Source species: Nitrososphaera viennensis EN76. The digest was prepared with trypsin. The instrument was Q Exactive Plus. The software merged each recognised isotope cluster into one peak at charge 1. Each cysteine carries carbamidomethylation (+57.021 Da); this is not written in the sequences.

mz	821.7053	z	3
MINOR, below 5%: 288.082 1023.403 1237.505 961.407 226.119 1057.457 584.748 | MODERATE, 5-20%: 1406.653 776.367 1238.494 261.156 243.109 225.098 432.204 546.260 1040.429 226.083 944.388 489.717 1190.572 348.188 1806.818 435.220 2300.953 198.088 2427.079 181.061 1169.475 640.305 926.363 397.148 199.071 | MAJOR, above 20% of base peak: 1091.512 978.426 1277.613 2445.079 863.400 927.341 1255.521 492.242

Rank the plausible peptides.
QNGDNKGDDIESVLDSHFGSSNK (near certain, 99%)

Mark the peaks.
y2 at 261.16 | y3 at 348.19 | y4 at 435.22 | y5 at 492.24 | y7 at 776.37 | y8 at 863.40 | y8++ at 432.20 | y9 at 978.43 | y9++ at 489.72 | y10 at 1091.51 | y10++ at 546.26 | y11 at 1190.57 | y12 at 1277.61 | y13 at 1406.65 | y17 at 1806.82 | b2 at 243.11 | b10 at 1057.46 | y9-NH3 at 961.41 | b2-H2O at 225.10 | b2-NH3 at 226.08 | b4-H2O at 397.15 | b9-H2O at 926.36 | b9-NH3 at 927.34 | b10-NH3 at 1040.43 | b11-NH3 at 1169.48 | b11-H2O++ at 584.75 | b12-H2O at 1255.52 | GDD internal at 288.08

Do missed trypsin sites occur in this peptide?
The chain stayed uncut after K6, which makes 1.